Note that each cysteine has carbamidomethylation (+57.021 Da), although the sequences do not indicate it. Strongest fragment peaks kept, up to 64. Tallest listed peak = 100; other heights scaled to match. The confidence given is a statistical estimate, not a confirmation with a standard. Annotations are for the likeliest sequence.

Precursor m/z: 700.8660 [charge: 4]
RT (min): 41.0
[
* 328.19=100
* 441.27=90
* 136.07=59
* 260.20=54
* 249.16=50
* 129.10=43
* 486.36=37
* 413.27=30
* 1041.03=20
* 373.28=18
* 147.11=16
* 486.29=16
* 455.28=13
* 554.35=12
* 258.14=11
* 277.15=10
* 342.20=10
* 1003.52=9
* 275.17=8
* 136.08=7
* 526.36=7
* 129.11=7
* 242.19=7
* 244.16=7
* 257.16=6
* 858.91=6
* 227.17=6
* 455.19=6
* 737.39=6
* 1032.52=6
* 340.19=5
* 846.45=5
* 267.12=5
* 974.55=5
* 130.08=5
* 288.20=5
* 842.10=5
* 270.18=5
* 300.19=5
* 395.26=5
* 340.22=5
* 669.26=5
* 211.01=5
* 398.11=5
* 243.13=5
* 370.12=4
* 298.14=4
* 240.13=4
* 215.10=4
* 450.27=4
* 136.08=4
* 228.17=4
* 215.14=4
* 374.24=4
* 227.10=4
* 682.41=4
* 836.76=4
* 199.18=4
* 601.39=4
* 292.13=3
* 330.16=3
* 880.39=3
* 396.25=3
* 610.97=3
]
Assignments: 147.11 is y1 +K, 275.17 is y2 +Q, 374.24 is y3 +V, 244.16 is y4^2 +I, 846.45 is y7 +TEE, 974.55 is y8 +K, 1041.03 is y17^2, 842.10 is y21^3, 277.15 is b2 +YL, 129.10 is y1-18, 130.08 is y1-17, 257.16 is y2-18, 258.14 is y2-17, 1032.52 is y17-17^2, 249.16 is a2, 330.16 is internal-LES, 342.20 is internal-EIV, 136.07 is imm. Y
Sequences that fit: {"YLESVKPFANQEEYKKTEEIVQK": "90%"}
Monoisotopic mass: 2799.4331 Da | Precursor error: +0.6 ppm | Backbone bonds with an ion: 8 of 22 | Protein: Peroxisomal carnitine O-octanoyltransferase (CROT, Q9UKG9) | Stretches of unproven order: Y1-L2, E3-K6, P7-K15, T17-E19

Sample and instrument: Sample organism: Homo sapiens. Experimental condition: clinical group: histologically normal; time: fetal; material: liver; extract: basic reversed-phase peptide fractionation; method: basic reversed-phase fractionation, LTQ Orbitrap Elite; fraction: 15. The sample was digested using trypsin. Fragmentation: HCD.